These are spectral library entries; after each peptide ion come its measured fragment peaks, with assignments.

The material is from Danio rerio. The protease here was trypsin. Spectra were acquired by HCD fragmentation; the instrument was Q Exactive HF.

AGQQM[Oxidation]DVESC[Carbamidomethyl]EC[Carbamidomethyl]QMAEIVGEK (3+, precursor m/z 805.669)
[110.07, 42]
[120.08, 37]
[128.63, 17]
[129.10, 43] = y1-H2O
[130.09, 28] = y1-NH3
[133.04, 60] = imm(C(cam))
[136.08, 61]
[147.11, 50] = y1
[175.12, 23]
[185.13, 24]
[185.17, 21]
[197.13, 22]
[201.09, 32] = int AE
[201.12, 22]
[210.03, 25]
[217.00, 17]
[228.13, 22]
[240.14, 19]
[260.11, 24] = int QM
[261.16, 20]
[289.10, 22]
[290.08, 20] = int C[Carbamidomethyl]E
[301.12, 21]
[301.43, 31]
[333.18, 100] = y3
[432.25, 59] = y4
[557.33, 31]
[647.24, 40] = b6
[674.37, 59] = y6
[727.41, 24] = y7-H2O
[745.41, 79] = y7
[746.30, 27] = b7
[746.43, 33]
[764.41, 19]
[844.44, 27]
[875.35, 35] = b8
[876.46, 91] = y8
[877.45, 42]
[920.50, 54]
[928.51, 22]
[951.49, 25]
[987.49, 32] = y9-NH3
[1004.51, 44] = y9
[1015.52, 32]
[1164.53, 75] = y10
[1240.74, 26]
[1310.59, 27]
Match confidence: confident, 99%

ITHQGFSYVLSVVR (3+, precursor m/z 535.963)
[110.07, 10] = imm(H)
[120.08, 62] = imm(F)
[129.10, 8]
[136.08, 54] = imm(Y)
[147.11, 6]
[159.09, 9]
[173.13, 5] = int LS-CO
[175.12, 28] = y1
[185.17, 5]
[187.11, 6] = int SV
[187.14, 6] = a2
[191.12, 42]
[197.13, 4] = b2-H2O
[201.12, 5] = int LS
[215.14, 11] = b2
[219.11, 29]
[219.15, 11]
[221.13, 30]
[223.11, 5]
[235.14, 11] = int YV-CO
[243.13, 5]
[246.16, 7]
[249.12, 17]
[257.16, 8] = y2-NH3
[263.14, 4] = int YV
[274.19, 9] = y2
[294.18, 6]
[312.18, 9]
[344.20, 6]
[373.26, 13] = y3
[408.23, 4]
[425.26, 10]
[445.21, 5]
[453.73, 6]
[460.29, 70] = y4
[464.24, 5]
[480.26, 6] = b4
[513.77, 11]
[518.30, 6]
[524.33, 5]
[555.37, 4] = y5-H2O
[573.37, 100] = y5
[587.31, 8]
[637.83, 6]
[638.33, 9]
[672.44, 26] = y6
[684.35, 13] = b6
[695.35, 6]
[725.41, 10]
[753.37, 15] = b7-H2O
[754.36, 5]
[771.38, 16] = b7
[796.39, 4]
[797.38, 6]
[808.43, 9]
[811.50, 7]
[835.50, 6] = y7
[840.43, 10]
[916.43, 21] = b8-H2O
[927.47, 39]
[934.44, 22] = b8
[1026.53, 17]
[1033.50, 12]
[1173.59, 6]
Match confidence: confident, 99%

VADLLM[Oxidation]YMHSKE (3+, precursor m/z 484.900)
[110.07, 13] = imm(H)
[120.08, 25]
[129.10, 23]
[136.08, 16] = imm(Y)
[141.07, 6]
[143.12, 100] = a2
[147.11, 6]
[148.06, 8] = y1
[157.13, 7]
[159.08, 6] = int AD-CO
[171.11, 58] = b2
[175.12, 8]
[180.10, 14]
[185.17, 5]
[187.07, 9] = int AD
[197.13, 8]
[199.18, 22] = int LL-CO
[201.12, 65] = int DL-CO
[212.75, 7]
[212.77, 19]
[216.13, 15] = int SK
[219.15, 8]
[225.10, 7] = int HS
[227.18, 6] = int LL
[229.12, 41] = int DL
[261.13, 11] = int LM[Oxidation]
[276.16, 8] = y2
[286.14, 20] = b3
[300.16, 33] = int ADL
[342.20, 13] = int DLL
[353.19, 8] = int HSK
[363.19, 26] = y3
[432.17, 9] = int YMH
[439.20, 7] = y7-CH4SO++
[454.72, 6]
[471.20, 14] = y7++
[482.24, 6] = y4-H2O
[495.74, 7] = y8-CH4SO++
[500.25, 34] = y4
[519.21, 7]
[527.74, 33] = y8++
[552.28, 7] = y9-CH4SO++
[579.20, 6] = int M[Oxidation]YMH
[584.28, 6] = y9++
[609.80, 8] = y10-CH4SO++
[631.29, 18] = y5
[641.80, 16] = y10++
[645.31, 9] = y11-CH4SO++
[647.30, 10]
[675.38, 6]
[677.31, 8] = y11++
[677.81, 11] = y11++ iso1
[730.33, 6]
[735.39, 6]
[743.43, 6]
[776.34, 8] = y6-H2O
[794.35, 53] = y6
[877.39, 32] = y7-CH4SO
[907.43, 6]
[923.37, 7] = y7-H2O
[941.39, 52] = y7
[990.47, 15] = y8-CH4SO
[991.46, 8]
[1054.47, 24] = y8
Match confidence: confident, 99%